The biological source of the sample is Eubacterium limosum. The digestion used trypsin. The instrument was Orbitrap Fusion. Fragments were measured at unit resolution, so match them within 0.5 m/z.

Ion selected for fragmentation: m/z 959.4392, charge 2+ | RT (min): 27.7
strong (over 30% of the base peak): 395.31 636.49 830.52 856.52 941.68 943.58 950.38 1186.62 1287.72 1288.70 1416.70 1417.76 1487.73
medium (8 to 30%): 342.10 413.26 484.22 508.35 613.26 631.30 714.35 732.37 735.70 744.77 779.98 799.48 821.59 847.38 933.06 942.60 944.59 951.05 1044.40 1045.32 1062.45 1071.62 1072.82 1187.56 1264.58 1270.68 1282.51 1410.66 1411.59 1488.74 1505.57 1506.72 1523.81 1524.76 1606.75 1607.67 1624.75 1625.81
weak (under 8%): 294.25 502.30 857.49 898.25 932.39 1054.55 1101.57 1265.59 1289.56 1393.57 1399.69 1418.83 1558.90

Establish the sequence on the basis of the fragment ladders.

Converting the precursor at m/z 959.4392 (2+) to neutral mass gives 1916.864 Da.

Reading from the C-terminal end, the y series starts at water plus a proton (19.018):
y2 294.25: +275.23 = possibly C(+57.02) + D, or F + K/Q, or K/Q + M(+15.99)
y3 395.31: +101.06 = T
y4 508.35: +113.04 = L/I
y5 636.49: +128.14 = K/Q
y6 799.48: +162.99 = Y
y7 856.52: +57.04 = G
y8 943.58: +87.06 = S
y9 1071.62: +128.04 = K/Q
y10 1186.62: +115.00 = D
y11 1287.72: +101.10 = T
y12 1416.70: +128.98 = E
y13 1487.73: +71.03 = A
y14 1558.90: +71.17 = A
Last y -> MH+ (whole peptide): 358.97 = an unresolved gap

b ladder (N-terminus first), start = proton (1.007):
b 502.30: +501.29 = an unresolved gap
b 631.30: +129.00 = E
b 732.37: +101.07 = T
b 847.38: +115.01 = D
b 1062.45: +215.07 = possibly K/Q + S, or N + T
b 1282.51: +220.06 = possibly G + Y
b 1410.66: +128.15 = K/Q
b 1523.81: +113.15 = L/I
b 1624.75: +100.94 = T
Last b ion to whole peptide (MH+, less water): 275.11 = possibly C(+57.02) + D, or F + K/Q, or K/Q + M(+15.99)

The steps fix [358.97 Da]AAETD(K/Q)SGY(K/Q)LT[275.23 Da], where a mass stands for residues that they leave open. Each L may be isoleucine.

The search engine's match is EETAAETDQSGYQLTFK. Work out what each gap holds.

358.97: EET, 359.133 by calculation
275.23: FK, 275.163 by calculation
Calculated mass 1916.864 Da; observed 1916.864 Da.

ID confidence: 99%
Ions assigned: 294.25 y(2); 342.10 b(3)-18; 395.31 y(3); 413.26 b(4)-18; 484.22 b(5)-18; 502.30 b(5); 508.35 y(4); 613.26 b(6)-18; 631.30 b(6); 636.49 y(5); 714.35 b(7)-18; 732.37 b(7); 779.98 y(14)(2+); 799.48 y(6); 821.59 y(15)-18(2+); 830.52 y(15)(2+); 847.38 b(8); 856.52 y(7); 857.49 y(7) M+1; 943.58 y(8); 944.59 y(8) M+1; 950.38 parent-18(2+); 1044.40 b(10)-18; 1045.32 b(10)-18 M+1; 1054.55 y(9)-17; 1062.45 b(10); 1071.62 y(9); 1072.82 y(9) M+1; 1101.57 b(11)-18; 1186.62 y(10); 1187.56 y(10) M+1; 1264.58 b(12)-18; 1270.68 y(11)-17; 1282.51 b(12); 1287.72 y(11); 1288.70 y(11) M+1; 1393.57 b(13)-17; 1399.69 y(12)-17; 1410.66 b(13); 1411.59 b(13) M+1; 1416.70 y(12); 1417.76 y(12) M+1; 1487.73 y(13); 1488.74 y(13) M+1; 1523.81 b(14); 1524.76 b(14) M+1; 1558.90 y(14); 1606.75 b(15)-18; 1607.67 b(15)-18 M+1; 1624.75 b(15); 1625.81 b(15) M+1